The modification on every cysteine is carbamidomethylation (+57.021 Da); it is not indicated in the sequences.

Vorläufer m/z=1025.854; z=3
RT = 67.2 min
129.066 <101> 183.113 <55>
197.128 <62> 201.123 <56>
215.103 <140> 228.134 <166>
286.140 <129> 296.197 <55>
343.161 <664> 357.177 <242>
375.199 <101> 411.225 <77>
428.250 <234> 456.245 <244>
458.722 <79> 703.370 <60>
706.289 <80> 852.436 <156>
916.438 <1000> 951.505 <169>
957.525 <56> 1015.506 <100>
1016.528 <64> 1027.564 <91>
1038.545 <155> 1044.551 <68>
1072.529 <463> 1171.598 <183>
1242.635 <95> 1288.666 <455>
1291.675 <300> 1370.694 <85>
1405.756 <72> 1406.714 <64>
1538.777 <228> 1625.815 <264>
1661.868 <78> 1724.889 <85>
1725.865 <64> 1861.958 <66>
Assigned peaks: {"y3": 375.199, "y8": 916.438, "y8^2": 458.722, "y9": 1015.506, "y10": 1072.529, "y11": 1171.598, "y12": 1242.635, "y14": 1370.694, "y16": 1538.777, "y17": 1625.815, "y18": 1724.889, "y19": 1861.958, "b2": 129.066, "b3": 228.134, "b4": 343.161, "b5": 456.245, "a5": 428.250, "internal LS-18": 183.113, "internal VP": 197.128, "internal LS": 201.123, "internal VD": 215.103, "internal AVD": 286.140}
Possible identities:
#1 GAVDIPAAASFK[+86.0004]HVSPAGAAVGVPLSEDEAR (high, 99%)
Modified residues: malonylation on K12; Formula: C134H211N37O46; Calculated monoisotopic mass: 3074.5309 Da; Share of listed intensity explained: 67%; Backbone bonds with an ion: 15 of 30; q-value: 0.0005; Taxon: Mus musculus; Precursor neutral mass: 3074.540 Da; Residues the ladder does not order: G1-A2, P6-K12, P16-A17, G18-A19, P24-D28, E29-R31

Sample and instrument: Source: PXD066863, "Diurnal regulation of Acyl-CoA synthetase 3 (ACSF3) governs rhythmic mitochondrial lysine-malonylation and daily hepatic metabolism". Species of origin: Mus musculus. Recorded for this sample: material: liver; genotype: Acsf3 knockdown (sh-Acsf3); time: 21 hour; extract: anti-malonyl-lysine antibody enrichment; spike-in: heavy SILAC liver reference mix. Digestion protease: trypsin. MS2 spectra: HCD, acquired on Orbitrap Exploris 480.